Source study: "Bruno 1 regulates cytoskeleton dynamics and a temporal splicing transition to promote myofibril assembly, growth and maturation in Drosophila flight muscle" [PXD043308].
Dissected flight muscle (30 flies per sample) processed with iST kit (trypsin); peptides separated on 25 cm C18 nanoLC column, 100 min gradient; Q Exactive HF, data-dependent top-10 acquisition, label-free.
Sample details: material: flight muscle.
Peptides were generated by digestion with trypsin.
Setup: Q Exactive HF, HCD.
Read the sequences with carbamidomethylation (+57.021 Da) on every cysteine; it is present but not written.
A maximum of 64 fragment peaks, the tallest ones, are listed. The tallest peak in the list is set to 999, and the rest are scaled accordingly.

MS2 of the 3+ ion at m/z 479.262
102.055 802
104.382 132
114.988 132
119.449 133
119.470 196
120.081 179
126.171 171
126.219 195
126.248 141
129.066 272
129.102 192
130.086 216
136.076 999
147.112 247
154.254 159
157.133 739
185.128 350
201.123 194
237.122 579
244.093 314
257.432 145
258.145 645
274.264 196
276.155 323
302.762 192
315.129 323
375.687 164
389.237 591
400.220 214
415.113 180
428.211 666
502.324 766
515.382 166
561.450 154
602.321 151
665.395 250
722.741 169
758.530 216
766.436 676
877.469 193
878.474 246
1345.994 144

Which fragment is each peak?
imm(Y) (136.08), imm(E) (102.06), y4 (502.32), a2 (157.13), y6 (766.44), b5 (428.21), y2-H2O (258.15), y3 (389.24), b2 (185.13), y2 (276.16), internal AGAD (315.13), internal GAD (244.09), internal AG (129.07), y5 (665.40), y1 (147.11), y1-NH3 (130.09), a5 (400.22), y7-H2O (877.47), y1-H2O (129.10)

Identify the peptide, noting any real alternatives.
LAGADIETYLLEK [confident, 99%]

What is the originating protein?
Myosin heavy chain, muscle (Mhc, P05661), residues 257 to 269; the same sequence is also encoded elsewhere (other genes: 2).

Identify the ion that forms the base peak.
m/z 136.076 is labelled imm(Y), which refers to the immonium ion of tyrosine.

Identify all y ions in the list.
y1, y2, y3, y4, y5 and y6.

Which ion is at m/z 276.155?
m/z 276.155 is y2: the last 2 residues (EK), charge 1+.